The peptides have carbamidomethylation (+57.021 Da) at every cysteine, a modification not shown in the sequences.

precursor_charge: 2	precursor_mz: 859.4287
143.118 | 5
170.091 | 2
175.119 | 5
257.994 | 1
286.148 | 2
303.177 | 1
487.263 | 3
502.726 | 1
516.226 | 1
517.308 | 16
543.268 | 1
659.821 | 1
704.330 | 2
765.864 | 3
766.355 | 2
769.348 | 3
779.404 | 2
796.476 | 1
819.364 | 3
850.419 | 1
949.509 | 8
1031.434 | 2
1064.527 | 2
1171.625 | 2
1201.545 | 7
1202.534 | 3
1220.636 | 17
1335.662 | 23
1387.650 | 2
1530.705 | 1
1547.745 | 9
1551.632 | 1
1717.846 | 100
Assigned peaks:
m/z 143.118: a2
m/z 175.119: y1
m/z 286.148: y2-NH3
m/z 303.177: y2
m/z 517.308: y4
m/z 659.821: y11-NH3²⁺
m/z 765.864: y13-NH3²⁺
m/z 769.348: b7
m/z 779.404: y6
m/z 850.419: precursor-H2O²⁺
m/z 949.509: y8
m/z 1064.527: y9
m/z 1201.545: b11
m/z 1220.636: y10
m/z 1335.662: y11
m/z 1530.705: y13-NH3
m/z 1547.745: y13
m/z 1717.846: precursor
Likeliest peptide: GIPDDRDGLFDTIQR
Chance of being right: 0.99
Not ruled out: none in contention
Chemical formula: C73H116N22O26; Theoretical neutral mass: 1716.8431 Da; Precursor mass error: -0.2 ppm; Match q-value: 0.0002; Measured neutral mass: 1716.843 Da

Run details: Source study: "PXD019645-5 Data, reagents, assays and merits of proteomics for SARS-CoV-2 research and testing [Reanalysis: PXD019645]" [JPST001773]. The digesting enzyme was trypsin. Instrument of acquisition: Orbitrap Fusion Lumos.